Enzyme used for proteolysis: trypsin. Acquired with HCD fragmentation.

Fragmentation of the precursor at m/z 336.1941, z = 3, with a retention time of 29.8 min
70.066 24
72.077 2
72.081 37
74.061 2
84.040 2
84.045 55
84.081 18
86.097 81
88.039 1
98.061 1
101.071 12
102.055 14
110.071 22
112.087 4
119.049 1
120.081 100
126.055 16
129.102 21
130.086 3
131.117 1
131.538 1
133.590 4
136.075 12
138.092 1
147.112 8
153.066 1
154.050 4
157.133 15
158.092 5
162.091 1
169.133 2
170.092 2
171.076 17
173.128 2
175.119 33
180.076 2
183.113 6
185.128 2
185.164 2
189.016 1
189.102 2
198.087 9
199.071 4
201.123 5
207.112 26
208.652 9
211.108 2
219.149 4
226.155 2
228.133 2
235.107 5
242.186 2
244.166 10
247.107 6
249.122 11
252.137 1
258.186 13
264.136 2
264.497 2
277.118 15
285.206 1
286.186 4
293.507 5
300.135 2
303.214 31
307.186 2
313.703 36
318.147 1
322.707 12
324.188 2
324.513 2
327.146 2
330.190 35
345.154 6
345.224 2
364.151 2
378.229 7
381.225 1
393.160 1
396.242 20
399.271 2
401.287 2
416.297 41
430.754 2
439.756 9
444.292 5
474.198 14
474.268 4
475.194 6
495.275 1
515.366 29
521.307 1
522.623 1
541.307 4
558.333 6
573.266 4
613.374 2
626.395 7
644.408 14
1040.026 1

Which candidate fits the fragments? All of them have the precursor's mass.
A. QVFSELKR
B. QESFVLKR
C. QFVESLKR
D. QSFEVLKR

QSFEVLKR, choice D. The b and y ion matches total 6 for A, 7 for B, 5 for C and 10 for D.

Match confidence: 99%
Peak annotations:
72.08	Imm-V
84.05	Imm-E-H2O
84.08	Imm-K-NH3
86.10	Imm-L/I
101.07	a1
102.06	Imm-E
112.09	Imm-R-NH3
120.08	Imm-F
158.09	y1-NH3
175.12	y1
198.09	b2-H2O
199.07	b2-NH3
207.11	SF-CO internal
208.65	y3^2
235.11	SF internal
242.19	LK internal
249.12	FE-CO internal
258.19	y4^2
264.50	y6^3
277.12	FE internal
286.19	y2-NH3
293.51	y7^3
303.21	y2
313.70	y5-H2O^2
322.71	y5^2
330.19	prec-H2O^3
345.15	b3-H2O
364.15	SFE internal
396.24	y6^2
399.27	y3-NH3
416.30	y3
430.75	y7-H2O^2
439.76	y7^2
474.20	b4-H2O
515.37	y4
573.27	b5-H2O
626.40	y5-H2O
644.41	y5